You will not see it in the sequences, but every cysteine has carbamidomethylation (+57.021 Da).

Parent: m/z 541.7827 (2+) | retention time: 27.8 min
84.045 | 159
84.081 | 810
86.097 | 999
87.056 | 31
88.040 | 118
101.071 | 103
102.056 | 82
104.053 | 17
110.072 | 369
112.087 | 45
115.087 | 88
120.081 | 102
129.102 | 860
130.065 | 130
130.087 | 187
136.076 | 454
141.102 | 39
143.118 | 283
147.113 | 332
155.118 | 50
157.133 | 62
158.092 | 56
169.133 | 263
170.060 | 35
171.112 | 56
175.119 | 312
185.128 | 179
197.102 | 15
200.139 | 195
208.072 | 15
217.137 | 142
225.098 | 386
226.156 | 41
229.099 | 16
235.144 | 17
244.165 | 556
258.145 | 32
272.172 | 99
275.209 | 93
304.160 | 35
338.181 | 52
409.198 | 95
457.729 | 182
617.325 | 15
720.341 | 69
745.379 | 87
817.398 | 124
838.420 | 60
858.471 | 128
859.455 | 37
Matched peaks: 84.045 [Imm-E-H2O]; 86.097 [Imm-L/I]; 101.071 [Imm-Q]; 102.056 [Imm-E]; 110.072 [Imm-H]; 112.087 [Imm-R-NH3]; 158.092 [y1-NH3]; 175.119 [y1]; 197.102 [a2]; 225.098 [b2]; 304.160 [y2]; 338.181 [b3]; 617.325 [y5]; 745.379 [y6]; 858.471 [y7]
Peptide call: SHIQALEER (98%)
PTMs: none
Elemental formula: C45H75N15O16
Precursor error: -0.7 ppm
Order not shown by the fragments: S1-H2, A5-E7

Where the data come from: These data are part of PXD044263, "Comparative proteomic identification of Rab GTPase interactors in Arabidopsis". Sample organism: Arabidopsis thaliana. Experimental condition: strain: Col-0; material: roots; treatment: naphthyl acetic acid; dose: 5 µM; time: 3 days after treatment (17 days growth); medium: 0.3x Murashige and Skoog, 1% sucrose, liquid; extract: anti-GFP co-immunoprecipitation of crosslinked microsomes. The sample was digested using trypsin. The instrument was Q Exactive.